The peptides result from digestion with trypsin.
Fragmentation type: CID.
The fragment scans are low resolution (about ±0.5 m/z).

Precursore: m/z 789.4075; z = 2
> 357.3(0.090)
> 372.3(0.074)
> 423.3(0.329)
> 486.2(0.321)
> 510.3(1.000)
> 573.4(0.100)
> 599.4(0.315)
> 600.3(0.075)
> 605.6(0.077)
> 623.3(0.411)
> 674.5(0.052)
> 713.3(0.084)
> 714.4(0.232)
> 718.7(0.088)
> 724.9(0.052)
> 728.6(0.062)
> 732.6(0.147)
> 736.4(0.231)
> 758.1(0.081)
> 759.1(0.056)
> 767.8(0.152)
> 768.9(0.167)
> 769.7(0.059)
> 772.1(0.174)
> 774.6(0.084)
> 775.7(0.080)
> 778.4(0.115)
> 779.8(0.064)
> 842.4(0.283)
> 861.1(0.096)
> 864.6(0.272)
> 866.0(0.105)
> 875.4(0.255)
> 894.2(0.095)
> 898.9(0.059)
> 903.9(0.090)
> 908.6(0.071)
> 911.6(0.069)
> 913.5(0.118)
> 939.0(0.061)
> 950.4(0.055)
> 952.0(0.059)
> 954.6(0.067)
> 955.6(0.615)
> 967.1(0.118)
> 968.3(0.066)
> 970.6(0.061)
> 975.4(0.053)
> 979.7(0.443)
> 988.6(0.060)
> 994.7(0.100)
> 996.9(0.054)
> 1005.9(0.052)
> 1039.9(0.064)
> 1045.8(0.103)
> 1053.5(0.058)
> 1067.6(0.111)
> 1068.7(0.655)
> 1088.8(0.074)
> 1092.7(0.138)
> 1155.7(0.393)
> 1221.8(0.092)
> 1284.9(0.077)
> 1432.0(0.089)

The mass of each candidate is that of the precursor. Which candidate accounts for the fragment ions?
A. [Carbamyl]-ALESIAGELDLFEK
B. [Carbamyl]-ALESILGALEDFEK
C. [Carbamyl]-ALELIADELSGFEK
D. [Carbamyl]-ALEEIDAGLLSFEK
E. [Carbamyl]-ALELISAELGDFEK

Choose D, [Carbamyl]-ALEEIDAGLLSFEK. Matched fragment ions of the b and y series: 7 for A, 8 for B, 8 for C, 18 for D and 7 for E.

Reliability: 90%
Peak assignments:
y4: 510.3
b10: 1068.7
b9: 955.6
y9: 979.7
y5: 623.3
b11: 1155.7
y3: 423.3
b4: 486.2
b5: 599.4
b8: 842.4
y8: 864.6
b6: 714.4
y6: 736.4
y13^2: 732.6
y10: 1092.7
y11: 1221.8
b3: 357.3
b13: 1432.0
b12-18: 1284.9
b5 13C: 600.3